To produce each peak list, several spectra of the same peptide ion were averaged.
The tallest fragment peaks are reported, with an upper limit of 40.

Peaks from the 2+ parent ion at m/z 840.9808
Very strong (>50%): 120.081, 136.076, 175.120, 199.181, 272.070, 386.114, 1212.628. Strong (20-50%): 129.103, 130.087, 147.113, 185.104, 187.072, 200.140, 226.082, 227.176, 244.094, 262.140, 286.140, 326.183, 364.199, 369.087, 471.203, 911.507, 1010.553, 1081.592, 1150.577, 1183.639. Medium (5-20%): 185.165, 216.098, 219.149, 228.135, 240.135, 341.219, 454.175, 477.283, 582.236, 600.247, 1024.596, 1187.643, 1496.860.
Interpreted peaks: 136.076 Y immonium, 175.120 y1, 185.104 b1, 228.135 internal-LGG, 240.135 internal-APA, 326.183 y3-NH3, 364.199 b3-NH3, 477.283 b4-NH3, 911.507 y10, 1024.596 y11, 1187.643 y12, 1496.860 y15
Peptide: [+27.9949]-RPVLYLGGGVINAPAR
Confidence: probable, 90%
Alternative assignments: none close
Bonds covered: 5 of 15
Source protein: Acetolactate synthase isozyme 1 large subunit (ilvB, P08142)
Position in protein: 213-228
Protein's organism: Escherichia coli
Residues the ladder does not order: P2-L4, G7-A15

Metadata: Organism of origin: Escherichia coli. Fragmentation: HCD.